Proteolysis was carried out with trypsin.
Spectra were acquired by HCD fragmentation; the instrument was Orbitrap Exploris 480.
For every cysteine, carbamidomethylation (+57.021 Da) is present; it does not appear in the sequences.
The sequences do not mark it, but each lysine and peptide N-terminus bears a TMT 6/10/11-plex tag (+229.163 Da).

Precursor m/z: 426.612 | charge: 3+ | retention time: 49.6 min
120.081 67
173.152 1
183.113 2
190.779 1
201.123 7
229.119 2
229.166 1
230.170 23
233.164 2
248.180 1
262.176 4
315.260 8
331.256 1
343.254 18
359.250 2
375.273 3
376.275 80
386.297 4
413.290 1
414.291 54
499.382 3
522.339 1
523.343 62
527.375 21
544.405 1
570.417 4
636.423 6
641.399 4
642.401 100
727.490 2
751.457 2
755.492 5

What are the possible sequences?
#1 IAIDLFK (0.99)

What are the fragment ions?
120.081: immonium F, 201.123: internal-ID-CO, 229.119: internal-ID, 230.170: intact tag, 262.176: y2^2, 315.260: a1, 343.254: b1, 359.250: y1-NH3, 376.275: y1, 386.297: a2, 414.291: b2, 499.382: a3, 523.343: y2, 527.375: b3, 636.423: y3, 642.401: b4, 727.490: a5, 751.457: y4, 755.492: b5

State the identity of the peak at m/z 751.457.
The ion y4 accounts for m/z 751.457: the last 4 residues (DLFK), charge 1+.